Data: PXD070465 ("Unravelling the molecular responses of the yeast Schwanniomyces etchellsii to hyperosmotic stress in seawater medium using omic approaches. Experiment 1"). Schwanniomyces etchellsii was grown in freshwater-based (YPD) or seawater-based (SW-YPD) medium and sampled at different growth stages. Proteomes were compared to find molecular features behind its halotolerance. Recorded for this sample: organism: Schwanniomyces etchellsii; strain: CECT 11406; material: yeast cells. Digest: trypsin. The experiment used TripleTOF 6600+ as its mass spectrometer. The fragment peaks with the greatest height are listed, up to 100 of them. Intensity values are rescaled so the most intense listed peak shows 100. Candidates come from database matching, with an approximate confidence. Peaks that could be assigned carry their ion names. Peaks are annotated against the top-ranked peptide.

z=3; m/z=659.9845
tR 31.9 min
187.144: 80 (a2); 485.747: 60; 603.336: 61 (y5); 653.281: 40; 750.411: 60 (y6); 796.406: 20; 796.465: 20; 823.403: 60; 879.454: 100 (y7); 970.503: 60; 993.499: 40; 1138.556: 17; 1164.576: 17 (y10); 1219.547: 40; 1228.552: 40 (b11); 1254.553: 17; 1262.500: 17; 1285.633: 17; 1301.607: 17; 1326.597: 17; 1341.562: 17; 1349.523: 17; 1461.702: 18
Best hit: TLDPSWNEGVEFPMISR
Conf.: 90%
Modified residues: none
Elemental formula: C88H132N22O28S
Theoretical neutral mass: 1976.9302 Da
Precursor error: +0.7 ppm
Share of listed intensity explained: 42%
Cleavages seen: 4 of 16
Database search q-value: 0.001
Precursor neutral mass: 1976.932 Da